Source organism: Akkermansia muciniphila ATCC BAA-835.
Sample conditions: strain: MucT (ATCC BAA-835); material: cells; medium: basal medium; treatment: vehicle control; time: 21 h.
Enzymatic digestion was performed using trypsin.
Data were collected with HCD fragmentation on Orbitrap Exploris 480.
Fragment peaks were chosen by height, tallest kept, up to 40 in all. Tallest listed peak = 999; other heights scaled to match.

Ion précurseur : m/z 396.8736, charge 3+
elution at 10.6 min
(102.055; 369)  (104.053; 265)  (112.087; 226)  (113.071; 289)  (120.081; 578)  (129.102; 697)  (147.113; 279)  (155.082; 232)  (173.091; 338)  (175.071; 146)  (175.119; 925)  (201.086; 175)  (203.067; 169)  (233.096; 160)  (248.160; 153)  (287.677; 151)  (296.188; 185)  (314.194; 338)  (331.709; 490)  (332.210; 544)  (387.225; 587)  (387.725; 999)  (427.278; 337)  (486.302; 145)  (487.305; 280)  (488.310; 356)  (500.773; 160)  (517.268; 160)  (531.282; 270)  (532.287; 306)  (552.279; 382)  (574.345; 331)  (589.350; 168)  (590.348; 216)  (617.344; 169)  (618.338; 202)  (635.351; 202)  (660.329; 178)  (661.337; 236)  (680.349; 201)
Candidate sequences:
- GMRPEEQITK (0.90)
Modified residues: none
Calculated monoisotopic mass: 1187.5969 Da
Intensity explained: 21%
Protein match: Carbohydrate-selective porin OprB (Amuc_2127, B2UPQ8)
Protein positions: 60-69
Precursor neutral mass: 1187.599 Da
Order taken from the database: G1-M2, P4-E5, E6-I8
Peak identities:
- y1 +K, 147.113
- y2 +T, 248.160
- y5 +EQI, 618.338
- y8^2 +RPE, 500.773
- b3^2 +GMR, 173.091
- y1-18, 129.102
- immonium E, 102.055
- immonium M, 104.053
- immonium R-17, 112.087